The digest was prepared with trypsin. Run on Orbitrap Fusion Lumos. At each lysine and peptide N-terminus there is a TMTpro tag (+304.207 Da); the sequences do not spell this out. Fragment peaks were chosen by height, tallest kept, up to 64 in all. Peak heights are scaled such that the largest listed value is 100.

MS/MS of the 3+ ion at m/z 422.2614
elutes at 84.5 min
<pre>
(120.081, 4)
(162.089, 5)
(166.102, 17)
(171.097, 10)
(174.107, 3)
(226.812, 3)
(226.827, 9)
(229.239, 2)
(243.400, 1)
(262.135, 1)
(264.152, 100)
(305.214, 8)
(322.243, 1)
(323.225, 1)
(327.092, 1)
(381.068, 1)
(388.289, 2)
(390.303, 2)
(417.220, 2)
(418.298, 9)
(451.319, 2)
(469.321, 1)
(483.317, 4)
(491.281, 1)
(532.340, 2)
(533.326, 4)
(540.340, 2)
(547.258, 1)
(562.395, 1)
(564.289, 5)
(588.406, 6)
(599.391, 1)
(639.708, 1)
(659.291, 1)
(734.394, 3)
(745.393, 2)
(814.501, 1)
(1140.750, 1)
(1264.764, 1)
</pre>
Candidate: LLGLFQNR
Probability: 0.90
Alternative assignments: none close
Formula: C52[13C]7H98N14[15N]2O14 | Calculated monoisotopic mass: 1263.7624 Da | Mass error: -0.0 ppm | Share of listed intensity explained: 19% | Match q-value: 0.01 | Neutral mass: 1263.762 Da
Peak annotations:
mz,ion
120.081,imm. F
305.214,whole tag
390.303,a1+
417.220,y3+
418.298,b1+
547.258,y4-NH3+
564.289,y4+
588.406,b3+
734.394,y6+
1264.764,p+